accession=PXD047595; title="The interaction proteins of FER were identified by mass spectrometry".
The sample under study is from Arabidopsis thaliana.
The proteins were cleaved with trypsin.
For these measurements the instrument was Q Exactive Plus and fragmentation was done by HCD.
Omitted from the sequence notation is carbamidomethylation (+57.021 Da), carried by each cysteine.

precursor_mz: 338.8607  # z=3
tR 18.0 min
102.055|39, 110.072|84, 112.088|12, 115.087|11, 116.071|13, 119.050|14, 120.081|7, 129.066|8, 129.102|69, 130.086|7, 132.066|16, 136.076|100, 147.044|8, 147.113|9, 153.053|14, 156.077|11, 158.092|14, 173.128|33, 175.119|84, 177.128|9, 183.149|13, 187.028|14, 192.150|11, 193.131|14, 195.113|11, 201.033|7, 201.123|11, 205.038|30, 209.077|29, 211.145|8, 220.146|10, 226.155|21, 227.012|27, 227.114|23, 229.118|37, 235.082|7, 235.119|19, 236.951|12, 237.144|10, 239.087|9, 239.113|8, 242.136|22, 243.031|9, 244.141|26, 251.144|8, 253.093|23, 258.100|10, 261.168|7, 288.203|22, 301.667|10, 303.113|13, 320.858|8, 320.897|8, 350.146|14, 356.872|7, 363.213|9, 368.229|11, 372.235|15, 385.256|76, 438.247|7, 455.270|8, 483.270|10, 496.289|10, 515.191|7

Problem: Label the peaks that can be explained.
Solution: Imm-E 102.055 | Imm-R-17 112.088 | y1-17 158.092 | y1 175.119 | y3^2 193.131 | b2-17 227.114 | b4-18^2 242.136 | b2 244.141 | b4^2 251.144 | y2 288.203 | y3-17 368.229 | b3 372.235 | y3 385.256 | y7-18^2 455.270 | b4-18 483.270 | y4-18 496.289

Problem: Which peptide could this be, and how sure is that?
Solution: SRKEEPIR, 98%